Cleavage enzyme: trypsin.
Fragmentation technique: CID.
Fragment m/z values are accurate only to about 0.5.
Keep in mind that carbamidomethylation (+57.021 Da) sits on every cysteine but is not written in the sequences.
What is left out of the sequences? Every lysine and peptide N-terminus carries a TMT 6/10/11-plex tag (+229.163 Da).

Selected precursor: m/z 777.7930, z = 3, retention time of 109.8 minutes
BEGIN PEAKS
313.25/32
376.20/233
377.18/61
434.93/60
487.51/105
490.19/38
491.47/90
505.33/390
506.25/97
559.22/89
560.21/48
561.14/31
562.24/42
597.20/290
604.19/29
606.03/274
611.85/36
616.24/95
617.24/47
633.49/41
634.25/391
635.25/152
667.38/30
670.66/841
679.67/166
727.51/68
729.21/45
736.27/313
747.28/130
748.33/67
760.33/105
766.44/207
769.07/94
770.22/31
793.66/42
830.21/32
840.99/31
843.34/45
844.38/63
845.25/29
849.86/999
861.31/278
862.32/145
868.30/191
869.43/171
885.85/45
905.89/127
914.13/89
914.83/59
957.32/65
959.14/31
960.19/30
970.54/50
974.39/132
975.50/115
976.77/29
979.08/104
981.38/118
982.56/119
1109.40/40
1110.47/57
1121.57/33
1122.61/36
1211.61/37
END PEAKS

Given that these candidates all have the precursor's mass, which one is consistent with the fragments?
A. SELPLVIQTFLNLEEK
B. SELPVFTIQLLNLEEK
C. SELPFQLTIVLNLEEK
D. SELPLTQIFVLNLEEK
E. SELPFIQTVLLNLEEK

Answer: A

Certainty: 99%
Fragment annotation:
  376.20 y1
  505.33 y2
  634.25 y3
  747.28 y4
  861.31 y5
  974.39 y6
  1121.57 y7
  611.85 y8 2+
  559.22 b3
  769.07 b5
  868.30 b6
  981.38 b7
  1109.40 b8
  606.03 b9 2+
  679.67 b10 2+
  736.27 b11 2+
  849.86 b13 2+
  914.13 b14 2+
  616.24 y3-H2O
  729.21 y4-H2O
  843.34 y5-H2O
  844.38 y5-NH3
  670.66 b10-H2O 2+
  377.18 y1 iso1
  506.25 y2 iso1
  635.25 y3 iso1
  748.33 y4 iso1
  770.22 b5 iso1
  845.25 y5-NH3 iso1
  862.32 y5 iso1